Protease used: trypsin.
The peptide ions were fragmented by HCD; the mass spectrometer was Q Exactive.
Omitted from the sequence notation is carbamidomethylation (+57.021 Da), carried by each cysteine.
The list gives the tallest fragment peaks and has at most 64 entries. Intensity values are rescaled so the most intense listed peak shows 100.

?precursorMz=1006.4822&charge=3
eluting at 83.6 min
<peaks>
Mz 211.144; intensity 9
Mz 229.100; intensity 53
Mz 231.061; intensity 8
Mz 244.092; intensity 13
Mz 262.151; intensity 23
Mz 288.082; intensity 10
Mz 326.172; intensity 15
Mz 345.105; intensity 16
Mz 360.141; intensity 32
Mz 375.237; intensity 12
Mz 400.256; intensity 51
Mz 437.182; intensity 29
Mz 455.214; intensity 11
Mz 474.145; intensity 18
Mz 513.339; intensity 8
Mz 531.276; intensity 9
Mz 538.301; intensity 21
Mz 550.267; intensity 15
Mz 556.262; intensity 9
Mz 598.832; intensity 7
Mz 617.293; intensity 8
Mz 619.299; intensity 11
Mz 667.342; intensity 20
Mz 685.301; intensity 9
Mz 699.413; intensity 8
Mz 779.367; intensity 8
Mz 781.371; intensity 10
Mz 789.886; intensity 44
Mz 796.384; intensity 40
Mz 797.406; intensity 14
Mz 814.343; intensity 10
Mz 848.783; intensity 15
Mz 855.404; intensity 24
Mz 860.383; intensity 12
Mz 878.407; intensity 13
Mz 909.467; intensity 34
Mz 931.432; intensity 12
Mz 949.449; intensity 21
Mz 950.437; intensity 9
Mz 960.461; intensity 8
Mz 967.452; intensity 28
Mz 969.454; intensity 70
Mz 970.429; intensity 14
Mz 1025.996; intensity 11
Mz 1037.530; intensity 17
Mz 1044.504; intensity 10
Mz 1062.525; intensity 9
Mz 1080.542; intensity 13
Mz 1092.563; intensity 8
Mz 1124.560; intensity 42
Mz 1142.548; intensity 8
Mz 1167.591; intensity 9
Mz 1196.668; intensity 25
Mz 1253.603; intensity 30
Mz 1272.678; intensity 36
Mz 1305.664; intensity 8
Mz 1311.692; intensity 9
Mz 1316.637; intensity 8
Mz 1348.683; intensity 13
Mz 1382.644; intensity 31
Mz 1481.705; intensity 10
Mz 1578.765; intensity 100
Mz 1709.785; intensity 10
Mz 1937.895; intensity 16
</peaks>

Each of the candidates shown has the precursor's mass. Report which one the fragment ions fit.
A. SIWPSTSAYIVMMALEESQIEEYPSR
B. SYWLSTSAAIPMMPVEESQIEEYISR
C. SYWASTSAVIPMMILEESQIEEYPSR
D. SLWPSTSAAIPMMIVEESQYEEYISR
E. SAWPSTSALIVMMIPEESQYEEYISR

B fits best.

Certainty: firm
Explained peaks: 211.144 is int. IP, 229.100 is int. PM, 262.151 is y2, 326.172 is int. PVE, 360.141 is int. PMM, 375.237 is y3, 437.182 is b3, 455.214 is int. PVEE, 538.301 is y4, 550.267 is b4, 556.262 is int. PMMPV, 667.342 is y5, 685.301 is int. PMMPVE, 781.371 is y13-NH3++, 789.886 is y13++, 796.384 is y6, 855.404 is y14++, 878.407 is b8-H2O, 909.467 is y7, 949.449 is b9-H2O, 967.452 is b9, 969.454 is y16++, 1025.996 is y17++, 1037.530 is y8, 1062.525 is b10-H2O, 1080.542 is b10, 1124.560 is y9, 1253.603 is y10, 1382.644 is y11, 1481.705 is y12, 1578.765 is y13, 1937.895 is y16